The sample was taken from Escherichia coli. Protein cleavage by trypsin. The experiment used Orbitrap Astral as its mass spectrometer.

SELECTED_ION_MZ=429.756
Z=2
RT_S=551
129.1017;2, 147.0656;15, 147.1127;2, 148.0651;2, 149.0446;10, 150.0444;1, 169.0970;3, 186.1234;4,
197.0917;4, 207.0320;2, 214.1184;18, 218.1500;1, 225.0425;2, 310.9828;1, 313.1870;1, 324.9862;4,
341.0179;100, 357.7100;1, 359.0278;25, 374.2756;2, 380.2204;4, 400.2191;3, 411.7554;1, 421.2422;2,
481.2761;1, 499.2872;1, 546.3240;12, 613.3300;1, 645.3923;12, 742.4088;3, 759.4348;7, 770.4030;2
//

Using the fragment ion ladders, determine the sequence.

The neutral mass is 857.497 Da for the 2+ precursor at m/z 429.756.

y series, read from the C-terminus, beginning at water plus a proton (19.018):
y1 147.1127: +128.0949 = K
y3 374.2756: +227.1629 = maybe K + V; order not shown
y5 546.3240: +172.0484 = maybe D + G; order not shown
y6 645.3923: +99.0683 = V
y7 759.4348: +114.0425 = N
Step from the final y ion to the whole peptide (MH+): 99.07 = V

From the N-terminus, the b series, with one proton (1.007) as its origin:
b2 214.1184: +213.1111 = maybe G + R, or N + V; order not shown
b3 313.1870: +99.0686 = V
b? 613.3300: +300.1430 = unidentified residues
Interval from the last b ion to the full peptide (MH+ less H2O): 227.16 = maybe K + V; order not shown

Across the two ladders, b 613.3300 to the complement of y 374.2756: 128.09 = K
Across the two ladders, b 613.3300 to the complement of y 147.1127: 99.07 = V

From these steps alone: VNV(172.0484 Da)KVK.

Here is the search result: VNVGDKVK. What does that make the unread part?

172.0484 Da is GD, whose residues add up to 172.048.
Its calculated mass is 857.497 Da, and the precursor gives 857.497.

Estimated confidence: very strong
Explained peaks: y1-18 (129.1017), y1 (147.1127), a2 (186.1234), b2-17 (197.0917), b2 (214.1184), b3 (313.1870), y3 (374.2756), y7^2 (380.2204), int. VGDK (400.2191), parent-17^2 (421.2422), y5 (546.3240), b6 (613.3300), y6 (645.3923), y7-17 (742.4088), y7 (759.4348)